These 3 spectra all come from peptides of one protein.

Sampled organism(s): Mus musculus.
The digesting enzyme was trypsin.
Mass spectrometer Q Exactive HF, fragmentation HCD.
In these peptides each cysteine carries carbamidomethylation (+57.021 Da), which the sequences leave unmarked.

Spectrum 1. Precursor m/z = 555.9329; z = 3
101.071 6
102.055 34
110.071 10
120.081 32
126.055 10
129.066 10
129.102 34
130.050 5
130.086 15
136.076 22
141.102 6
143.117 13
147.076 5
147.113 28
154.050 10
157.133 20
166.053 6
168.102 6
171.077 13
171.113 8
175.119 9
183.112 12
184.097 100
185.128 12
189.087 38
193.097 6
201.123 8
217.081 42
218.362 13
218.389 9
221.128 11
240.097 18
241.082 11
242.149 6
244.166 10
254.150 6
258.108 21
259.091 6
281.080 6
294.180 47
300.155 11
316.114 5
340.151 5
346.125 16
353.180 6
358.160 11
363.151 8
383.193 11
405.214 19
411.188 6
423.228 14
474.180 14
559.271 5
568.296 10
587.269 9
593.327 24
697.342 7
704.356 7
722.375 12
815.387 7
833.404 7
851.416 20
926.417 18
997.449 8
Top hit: SEEQLK(+100.02)EEGIEFK (confidence 0.99)
Assignments:
ion	m/z
y2	294.180
b2	217.081
a2	189.087
immonium E	102.055
y1-H2O	129.102
immonium F	120.081
y1	147.113
y5	593.327
y7	851.416
y3-H2O	405.214
b7-H2O	926.417
b3	346.125
y1-NH3	130.086
b4	474.180
y3	423.228
y6	722.375
internal EGI	300.155
b5	587.269
y7-H2O	833.404
y6-H2O	704.356
b6	815.387
immonium Q	101.071
y6-NH3^2+	353.180
internal EEG	316.114
a5	559.271

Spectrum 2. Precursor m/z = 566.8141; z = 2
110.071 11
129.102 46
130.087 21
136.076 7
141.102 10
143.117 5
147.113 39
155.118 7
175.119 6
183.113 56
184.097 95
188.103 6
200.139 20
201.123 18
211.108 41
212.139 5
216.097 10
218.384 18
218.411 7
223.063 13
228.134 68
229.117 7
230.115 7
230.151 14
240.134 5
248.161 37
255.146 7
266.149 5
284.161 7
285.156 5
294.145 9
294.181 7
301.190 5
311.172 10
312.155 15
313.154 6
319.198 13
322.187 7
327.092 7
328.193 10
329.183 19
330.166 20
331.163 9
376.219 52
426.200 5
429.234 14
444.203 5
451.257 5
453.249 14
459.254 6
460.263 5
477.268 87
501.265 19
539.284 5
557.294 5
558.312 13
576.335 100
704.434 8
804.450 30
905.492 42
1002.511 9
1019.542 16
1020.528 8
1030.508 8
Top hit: LNTK(+100.02)VTGATK (confidence 0.99)
Assignments:
ion	m/z
y6	576.335
y5	477.268
b2	228.134
internal VT-H2O	183.113
y4	376.219
y1-H2O	129.102
y8	905.492
b2-NH3	211.108
y1	147.113
y2	248.161
y7	804.450
y1-NH3	130.087
a2	200.139
internal TK(+100.02)	330.166
b3	329.183
y9-H2O^2+	501.265
internal VT	201.123
y9	1019.542
b3-NH3	312.155
y8^2+	453.249
y2-H2O	230.151
internal TK(+100.02)V	429.234
y3	319.198
b3-H2O	311.172
internal NT	216.097
internal TGAT	331.163
y9-NH3	1002.511
internal TGA	230.115
internal NT-CO	188.103
y5-H2O	459.254
b4-H2O	539.284
b4	557.294
a3	301.190

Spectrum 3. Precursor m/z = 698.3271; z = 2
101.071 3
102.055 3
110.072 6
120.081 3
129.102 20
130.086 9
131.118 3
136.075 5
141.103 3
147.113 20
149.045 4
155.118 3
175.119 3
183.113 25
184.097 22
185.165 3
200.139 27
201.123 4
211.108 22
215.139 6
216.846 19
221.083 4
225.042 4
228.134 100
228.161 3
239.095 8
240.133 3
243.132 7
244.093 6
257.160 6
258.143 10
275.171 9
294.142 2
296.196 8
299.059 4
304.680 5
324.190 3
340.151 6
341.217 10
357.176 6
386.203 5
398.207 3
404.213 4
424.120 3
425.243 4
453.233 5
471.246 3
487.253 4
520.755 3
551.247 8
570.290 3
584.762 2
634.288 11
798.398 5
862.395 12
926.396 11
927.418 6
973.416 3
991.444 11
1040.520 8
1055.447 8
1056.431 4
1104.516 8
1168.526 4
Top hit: LNLEK(+100.02)M(+15.99)M(+15.99)EQK (confidence 0.99)
Assignments:
ion	m/z
b2	228.134
a2	200.139
b2-NH3	211.108
y1	147.113
y1-H2O	129.102
y6-CH4SO	862.395
y7-CH4SO	991.444
y5-CH4SO	634.288
y6	926.396
b3	341.217
y2-NH3	258.143
y2	275.171
y1-NH3	130.086
y7	1055.447
y4	551.247
y8-CH4SO	1104.516
internal LE	243.132
internal LE-CO	215.139
internal NLE	357.176
y2-H2O	257.160
y3-H2O	386.203
b4-NH3	453.233
y8	1168.526
y3	404.213
y4-CH4SO	487.253
internal LEK(+100.02)	471.246
b3-NH3	324.190
immonium E	102.055
immonium Q	101.071
internal M(+15.99)M(+15.99)E	424.120
y8^2+	584.762

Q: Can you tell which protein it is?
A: Dihydrolipoyl dehydrogenase, mitochondrial (Dld, O08749).

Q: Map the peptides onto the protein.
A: LNLEKMMEQK (118-127), LNTKVTGATK (274-283), SEEQLKEEGIEFK (405-417).

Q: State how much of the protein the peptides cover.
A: 33 of 509 amino acid residues (6%).